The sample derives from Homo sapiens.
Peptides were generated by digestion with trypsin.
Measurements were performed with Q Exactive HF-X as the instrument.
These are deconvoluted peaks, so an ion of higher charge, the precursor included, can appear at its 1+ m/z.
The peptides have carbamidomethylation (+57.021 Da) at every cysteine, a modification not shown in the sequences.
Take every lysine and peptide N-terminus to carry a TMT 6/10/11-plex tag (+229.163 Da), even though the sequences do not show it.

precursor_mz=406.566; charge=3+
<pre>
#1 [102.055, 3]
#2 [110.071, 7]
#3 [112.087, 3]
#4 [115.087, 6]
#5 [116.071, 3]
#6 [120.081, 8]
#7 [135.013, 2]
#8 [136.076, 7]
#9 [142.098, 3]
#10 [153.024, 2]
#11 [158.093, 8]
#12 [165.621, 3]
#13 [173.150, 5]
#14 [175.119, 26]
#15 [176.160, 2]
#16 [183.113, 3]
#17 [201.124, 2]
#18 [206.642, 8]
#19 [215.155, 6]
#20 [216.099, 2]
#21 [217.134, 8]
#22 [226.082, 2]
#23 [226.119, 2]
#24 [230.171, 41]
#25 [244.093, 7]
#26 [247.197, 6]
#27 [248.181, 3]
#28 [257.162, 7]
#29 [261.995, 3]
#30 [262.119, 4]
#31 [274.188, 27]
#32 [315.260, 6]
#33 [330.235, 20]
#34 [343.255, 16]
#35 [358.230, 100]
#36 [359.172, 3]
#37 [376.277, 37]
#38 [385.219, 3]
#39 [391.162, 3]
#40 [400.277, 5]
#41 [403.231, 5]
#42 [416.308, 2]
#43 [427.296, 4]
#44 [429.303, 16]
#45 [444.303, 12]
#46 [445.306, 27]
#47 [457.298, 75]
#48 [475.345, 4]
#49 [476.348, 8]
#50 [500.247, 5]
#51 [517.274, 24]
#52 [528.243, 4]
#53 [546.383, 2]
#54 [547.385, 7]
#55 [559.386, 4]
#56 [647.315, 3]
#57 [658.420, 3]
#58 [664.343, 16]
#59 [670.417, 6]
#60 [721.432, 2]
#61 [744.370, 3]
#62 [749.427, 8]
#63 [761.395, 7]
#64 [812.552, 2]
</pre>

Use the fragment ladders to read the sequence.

In neutral form, the 3+ precursor at m/z 406.566 has a mass of 1216.676 Da.

y series, read from the C-terminus, starting from water plus a proton (19.018):
y1 175.119: +156.101 = R
y2 274.188: +99.069 = V
y3 403.231: +129.043 = E
y4 517.274: +114.043 = N
y5 664.343: +147.069 = F
y6 761.395: +97.052 = P
From the end of the y ladder to the whole peptide (MH+): 456.29 = maybe A + R, or L/I + N, or Q + V, after taking off the terminal +229.16; order not shown

b series (read from the N-terminus; start 1.007, a proton):
b1 358.230: +357.223 = Q with the terminal +229.16
b2 457.298: +99.068 = V

Peptide: QVPFNEVR | calculated mass: 1216.677 Da.

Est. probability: 99%
Peak annotations:
- immonium E, 102.055
- immonium R-NH3, 112.087
- immonium F, 120.081
- y1-NH3, 158.093
- y1, 175.119
- internal-NE-CO, 216.099
- internal-NE-H2O, 226.082
- intact tag, 230.171
- internal-NE, 244.093
- y2-NH3, 257.162
- internal-FN, 262.119
- y2, 274.188
- a1, 330.235
- b1, 358.230
- internal-PFN, 359.172
- y3-H2O, 385.219
- internal-FNE, 391.162
- y3, 403.231
- a2, 429.303
- b2, 457.298
- y4-NH3, 500.247
- y4, 517.274
- y5-NH3, 647.315
- y5, 664.343
- y6-NH3, 744.370
- y6, 761.395